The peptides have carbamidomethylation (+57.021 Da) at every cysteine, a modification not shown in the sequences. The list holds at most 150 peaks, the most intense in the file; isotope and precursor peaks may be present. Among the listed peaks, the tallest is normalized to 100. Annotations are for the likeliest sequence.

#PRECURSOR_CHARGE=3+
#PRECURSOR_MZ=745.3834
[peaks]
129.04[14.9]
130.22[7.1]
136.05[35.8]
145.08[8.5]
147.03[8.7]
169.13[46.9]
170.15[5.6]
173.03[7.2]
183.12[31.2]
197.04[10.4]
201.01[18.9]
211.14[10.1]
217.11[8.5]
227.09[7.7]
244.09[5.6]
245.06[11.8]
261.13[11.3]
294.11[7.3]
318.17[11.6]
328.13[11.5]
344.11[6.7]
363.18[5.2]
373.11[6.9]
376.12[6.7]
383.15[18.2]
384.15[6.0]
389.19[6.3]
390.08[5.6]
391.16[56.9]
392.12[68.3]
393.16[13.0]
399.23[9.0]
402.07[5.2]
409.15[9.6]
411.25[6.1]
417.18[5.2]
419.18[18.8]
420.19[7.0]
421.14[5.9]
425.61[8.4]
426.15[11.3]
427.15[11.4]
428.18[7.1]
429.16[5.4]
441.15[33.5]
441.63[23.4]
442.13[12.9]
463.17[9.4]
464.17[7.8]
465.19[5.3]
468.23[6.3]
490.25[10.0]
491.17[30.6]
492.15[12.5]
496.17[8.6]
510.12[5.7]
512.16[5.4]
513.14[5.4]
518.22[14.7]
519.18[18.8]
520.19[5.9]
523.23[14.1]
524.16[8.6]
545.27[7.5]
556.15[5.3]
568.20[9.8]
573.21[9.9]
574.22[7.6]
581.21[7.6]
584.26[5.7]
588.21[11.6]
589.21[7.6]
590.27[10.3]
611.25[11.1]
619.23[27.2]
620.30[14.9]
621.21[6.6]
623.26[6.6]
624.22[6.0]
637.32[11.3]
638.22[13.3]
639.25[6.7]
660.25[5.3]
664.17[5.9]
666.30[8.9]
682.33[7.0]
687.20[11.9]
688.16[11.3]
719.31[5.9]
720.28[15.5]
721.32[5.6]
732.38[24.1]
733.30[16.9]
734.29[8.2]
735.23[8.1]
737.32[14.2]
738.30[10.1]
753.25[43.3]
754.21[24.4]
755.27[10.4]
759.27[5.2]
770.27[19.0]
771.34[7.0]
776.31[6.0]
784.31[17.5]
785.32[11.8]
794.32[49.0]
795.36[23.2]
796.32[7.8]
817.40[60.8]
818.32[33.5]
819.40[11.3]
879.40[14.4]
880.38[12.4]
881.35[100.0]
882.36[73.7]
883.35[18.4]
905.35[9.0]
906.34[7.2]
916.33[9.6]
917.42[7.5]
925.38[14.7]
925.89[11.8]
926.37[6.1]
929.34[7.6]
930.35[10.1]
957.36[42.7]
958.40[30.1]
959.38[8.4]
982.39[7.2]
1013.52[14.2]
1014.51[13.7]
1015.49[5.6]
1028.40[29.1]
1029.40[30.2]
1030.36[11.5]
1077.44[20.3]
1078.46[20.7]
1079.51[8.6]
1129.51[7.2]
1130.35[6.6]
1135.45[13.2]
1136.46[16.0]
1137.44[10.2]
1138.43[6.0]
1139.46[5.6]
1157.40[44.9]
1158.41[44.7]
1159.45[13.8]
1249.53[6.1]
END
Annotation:
y(1): 147.03
y(2): 294.11
y(3): 391.16
y(4): 490.25
y(5): 637.32
y(6): 784.31
y(7): 881.35
y(7)^2: 441.15
y(9): 1077.44
b(5): 519.18
b(6): 666.30
b(7): 737.32
b(8): 794.32
b(9): 957.36
b(10): 1028.40
b(11): 1157.40
y(1)-18: 129.04
y(3)-18: 373.11
b(7)-18: 719.31
b(7)-17: 720.28
a(4): 328.13
a(6): 638.22
a(5) or y(8)^2: 491.17
Y immonium: 136.05
b(5) isotope: 520.19
b(7)-17 isotope: 721.32
b(8) isotope: 795.36
b(9) isotope: 958.40
First choice: KGLGYFAGYAEPVPFM(+15.99)VPFK (near certain)
PTMs: oxidation on M16 | Molecular formula: C110H156N22O26S | Intensity explained: 30% | Cleavages seen: 14 of 19 | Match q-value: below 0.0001 | Protein match: ATP synthase subunit a (atpB, Q112Z1) | Measured neutral mass: 2233.128 Da

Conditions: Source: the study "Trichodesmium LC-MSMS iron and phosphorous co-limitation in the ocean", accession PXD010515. Sample: Trichodesmium erythraeum IMS101. The sample: strain: IMS101. Proteolysis was carried out with trypsin. Tandem mass spectra were obtained on Orbitrap Fusion. MS2 resolution: low (0.5 m/z tolerance).